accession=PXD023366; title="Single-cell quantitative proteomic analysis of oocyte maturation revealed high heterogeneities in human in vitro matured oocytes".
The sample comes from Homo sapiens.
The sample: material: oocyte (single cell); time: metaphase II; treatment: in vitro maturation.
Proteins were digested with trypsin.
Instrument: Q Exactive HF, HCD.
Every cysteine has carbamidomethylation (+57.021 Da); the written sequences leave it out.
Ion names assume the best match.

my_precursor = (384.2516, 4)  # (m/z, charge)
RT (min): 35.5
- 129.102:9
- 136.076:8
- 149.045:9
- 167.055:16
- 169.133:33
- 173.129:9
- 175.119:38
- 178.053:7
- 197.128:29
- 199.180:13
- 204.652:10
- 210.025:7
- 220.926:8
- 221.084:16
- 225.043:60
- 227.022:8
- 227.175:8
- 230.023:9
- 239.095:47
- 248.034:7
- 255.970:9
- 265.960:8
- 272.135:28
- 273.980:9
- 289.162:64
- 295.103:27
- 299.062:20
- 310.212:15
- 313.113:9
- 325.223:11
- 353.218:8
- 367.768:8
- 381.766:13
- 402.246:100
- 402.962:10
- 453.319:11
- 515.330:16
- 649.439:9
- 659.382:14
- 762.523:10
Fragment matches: [(129.102, "b2++"), (169.133, "internal PV-CO"), (175.119, "y1"), (197.128, "internal PV"), (199.180, "internal LL-CO"), (227.175, "internal LL"), (272.135, "y2-NH3"), (289.162, "y2"), (310.212, "internal PVL"), (325.223, "b6++"), (381.766, "b7++"), (402.246, "y3"), (453.319, "b4"), (515.330, "y4"), (649.439, "b6"), (659.382, "y6"), (762.523, "b7")]
Possible peptides:
  KKPVPVLLGSLLNR	0.99
Calculated monoisotopic mass: 1532.9766 Da
Bonds covered: 9 of 13
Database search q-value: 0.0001
Source protein: NACHT, LRR and PYD domains-containing protein 2 (NLRP2, Q9NX02)
Stretches of unproven order: P3-V4, P5-V6, G9-S10